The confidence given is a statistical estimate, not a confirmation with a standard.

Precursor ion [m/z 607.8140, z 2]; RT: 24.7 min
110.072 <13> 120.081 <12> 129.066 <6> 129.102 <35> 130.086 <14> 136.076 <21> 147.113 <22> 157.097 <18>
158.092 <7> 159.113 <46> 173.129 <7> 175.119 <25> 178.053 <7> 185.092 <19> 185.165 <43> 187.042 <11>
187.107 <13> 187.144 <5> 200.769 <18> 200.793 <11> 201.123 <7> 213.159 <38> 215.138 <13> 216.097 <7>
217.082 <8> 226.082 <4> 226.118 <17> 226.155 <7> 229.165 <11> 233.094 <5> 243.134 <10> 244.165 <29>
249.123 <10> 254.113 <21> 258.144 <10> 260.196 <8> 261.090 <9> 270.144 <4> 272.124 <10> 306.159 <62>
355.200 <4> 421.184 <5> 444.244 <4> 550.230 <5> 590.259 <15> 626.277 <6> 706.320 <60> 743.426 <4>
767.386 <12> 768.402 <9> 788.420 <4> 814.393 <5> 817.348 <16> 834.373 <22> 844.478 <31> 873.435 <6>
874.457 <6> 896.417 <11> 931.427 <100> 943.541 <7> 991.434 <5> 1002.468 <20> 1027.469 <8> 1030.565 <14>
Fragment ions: 931.427 -> y8, 306.159 -> y2, 706.320 -> y6, 185.165 -> a2, 213.159 -> b2, 175.119 -> y1, 834.373 -> y7, 1002.468 -> y9, 817.348 -> y7-NH3, 158.092 -> y1-NH3, 626.277 -> int PQGVED, 421.184 -> y3, 550.230 -> y4
Peptide call: VLAPQGVEDMR, 99%
Modified residues: none
Chemical formula: C51H87N15O17S
Measured neutral mass: 1213.613 Da
Order not fixed by the main ion series: V1-L2, G6-V7

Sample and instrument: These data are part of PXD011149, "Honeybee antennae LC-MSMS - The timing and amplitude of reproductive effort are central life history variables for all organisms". Organism: Apis mellifera. Proteolysis: trypsin. MS/MS acquired on Q Exactive.